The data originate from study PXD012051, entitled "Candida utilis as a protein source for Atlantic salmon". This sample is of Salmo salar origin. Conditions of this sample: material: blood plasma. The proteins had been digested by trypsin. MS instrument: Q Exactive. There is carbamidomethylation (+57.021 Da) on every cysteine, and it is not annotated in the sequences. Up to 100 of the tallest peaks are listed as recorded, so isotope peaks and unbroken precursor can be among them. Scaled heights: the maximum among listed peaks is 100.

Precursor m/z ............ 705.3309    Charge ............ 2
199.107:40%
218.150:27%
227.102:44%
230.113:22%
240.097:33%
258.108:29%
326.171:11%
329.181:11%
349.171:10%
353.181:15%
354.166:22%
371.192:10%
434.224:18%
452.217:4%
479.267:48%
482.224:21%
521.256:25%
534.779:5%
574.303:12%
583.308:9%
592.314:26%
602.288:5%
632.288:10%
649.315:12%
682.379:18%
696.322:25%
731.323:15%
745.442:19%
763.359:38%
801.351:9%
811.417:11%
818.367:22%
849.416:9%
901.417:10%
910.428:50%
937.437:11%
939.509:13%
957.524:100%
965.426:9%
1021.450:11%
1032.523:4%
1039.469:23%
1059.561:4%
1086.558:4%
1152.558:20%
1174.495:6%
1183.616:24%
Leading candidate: QELEFNQSSEAK (secure)
Modifications: none | Calculated mass: 1408.6470 Da | Precursor mass error: +0.1 ppm | Precursor neutral mass: 1408.647 Da
Explained peaks:
218.150,y2
230.113,a2
240.097,b2-H2O
258.108,b2
329.181,y3-H2O
353.181,b3-H2O
354.166,b3-NH3
371.192,b3
434.224,y4
482.224,b4-H2O
521.256,y5
632.288,y6-NH3
649.315,y6
696.322,parent-H2O++
763.359,y7
910.428,y8
1021.450,y9-H2O
1039.469,y9
1152.558,y10
1174.495,b10-H2O